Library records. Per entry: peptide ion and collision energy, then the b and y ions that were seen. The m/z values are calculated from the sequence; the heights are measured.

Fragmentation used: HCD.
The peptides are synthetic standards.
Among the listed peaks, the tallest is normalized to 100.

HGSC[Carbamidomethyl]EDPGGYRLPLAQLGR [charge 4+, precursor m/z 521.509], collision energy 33
867.541/3 y8, 805.873/1 b15^2, 770.354/6 b14^2,
754.457/11 y7, 699.404/100 y13^2, 686.220/41 b6,
665.286/7 b12^2, 657.404/2 y6, 650.878/75 y12^2,
622.367/21 y11^2, 608.744/3 b11^2, 593.856/3 y10^2,
571.193/19 b5, 544.320/17 y5, 512.325/2 y9^2,
473.283/11 y4, 466.605/26 y13^3, 442.150/27 b4,
377.732/1 y7^2, 345.224/12 y3, 286.100/4 b5^2,
282.120/6 b3, 232.140/6 y2, 195.088/15 b2,
175.119/9 y1

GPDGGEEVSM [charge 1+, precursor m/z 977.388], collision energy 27
920.367/6 y9, 828.337/26 b9, 741.305/100 b8,
708.287/5 y7, 642.237/59 b7, 594.244/8 y5,
513.194/38 b6, 465.201/3 y4, 384.151/10 b5,
327.130/16 b4, 270.108/20 b3, 237.090/5 y2,
155.081/6 b2

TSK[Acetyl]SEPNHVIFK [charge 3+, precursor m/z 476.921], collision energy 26
1070.563/18 y9, 983.531/3 y8, 854.488/43 y7,
757.436/5 y6, 664.354/53 y11^2, 643.393/12 y5,
641.825/3 b11^2, 620.838/100 y10^2, 535.785/63 y9^2,
511.749/9 b9^2, 506.334/11 y4, 492.269/7 y8^2,
462.215/3 b8^2, 427.748/77 y7^2, 407.265/17 y3,
359.193/11 b3, 322.200/11 y5^2, 294.181/27 y2,
189.087/41 b2, 147.113/27 y1

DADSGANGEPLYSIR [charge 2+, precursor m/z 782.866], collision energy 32
1378.660/2 y13, 1263.633/7 y12, 1176.601/17 y11,
1119.579/12 y10, 1048.542/36 y9, 934.499/32 y8,
877.478/9 y7, 817.296/2 b9, 748.435/100 y6,
688.253/3 b8, 651.382/3 y5, 631.232/3 b7,
538.298/13 y4, 517.189/9 b6, 446.152/7 b5,
389.130/6 b4, 375.235/24 y3, 302.098/18 b3,
288.203/5 y2, 187.071/20 b2, 175.119/12 y1

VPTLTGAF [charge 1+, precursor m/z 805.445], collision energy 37
706.377/7 y7, 640.366/2 b7, 569.329/6 b6,
512.308/6 b5, 508.277/2 y5, 411.260/21 b4,
298.176/100 b3, 294.145/6 y3, 237.123/18 y2,
197.128/69 b2, 166.086/23 y1

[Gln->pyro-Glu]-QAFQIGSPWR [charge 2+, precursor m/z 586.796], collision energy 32
843.447/6 y7, 715.389/37 y6, 602.305/100 y5,
571.287/6 b5, 545.283/13 y4, 458.251/17 y3,
458.203/21 b4, 330.145/19 b3, 183.076/1 b2,
175.119/8 y1

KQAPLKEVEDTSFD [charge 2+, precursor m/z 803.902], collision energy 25
1478.701/3 y13, 1350.642/20 y12, 1326.690/14 b12,
1279.605/30 y11, 1239.658/17 b11, 1182.552/2 y10,
1138.610/21 b10, 1069.468/8 y9, 1023.583/22 b9,
941.373/6 y8, 894.541/27 b8, 812.331/9 y7,
739.854/7 y13^2, 737.383/100 b13^2, 713.262/13 y6,
675.825/2 y12^2, 666.430/23 b6, 663.849/83 b12^2,
640.306/2 y11^2, 620.333/32 b11^2, 584.220/8 y5,
569.809/13 b10^2, 538.335/21 b5, 512.295/4 b9^2,
469.193/18 y4, 425.251/2 b4, 368.145/17 y3,
328.198/60 b3, 281.113/55 y2, 257.161/14 b2

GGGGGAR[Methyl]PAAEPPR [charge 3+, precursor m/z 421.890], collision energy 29
737.394/14 y7, 640.341/5 y6, 603.821/2 y13^2,
575.310/100 y12^2, 569.304/6 y5, 546.799/92 y11^2,
518.288/75 y10^2, 498.267/7 y4, 489.778/20 y9^2,
454.259/10 y8^2, 369.224/64 y3, 272.172/5 y2,
229.093/2 b4, 185.116/9 y3^2, 175.119/13 y1,
172.072/11 b3, 115.050/37 b2

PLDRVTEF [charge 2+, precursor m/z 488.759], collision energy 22
879.457/48 y7, 811.431/78 b7, 766.373/74 y6,
682.388/31 b6, 651.346/6 y5, 581.341/12 b5,
482.272/3 b4, 406.219/100 b7^2, 396.177/6 y3,
341.698/5 b6^2, 326.171/3 b3, 295.129/6 y2,
211.144/17 b2, 166.086/76 y1

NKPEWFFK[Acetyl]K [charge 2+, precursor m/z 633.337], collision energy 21
1119.562/4 b8, 1023.530/100 y7, 949.457/2 b7,
926.477/2 y6, 797.434/4 y5, 655.320/2 b5,
611.355/4 y4, 576.316/6 y8^2, 560.285/1 b8^2,
512.269/7 y7^2, 469.241/2 b4, 464.287/2 y3,
317.218/2 y2, 243.145/30 b2, 147.113/2 y1

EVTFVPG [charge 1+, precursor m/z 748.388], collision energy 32
576.303/17 b5, 477.234/100 b4, 330.166/91 b3,
272.160/17 y3, 229.118/59 b2, 173.092/72 y2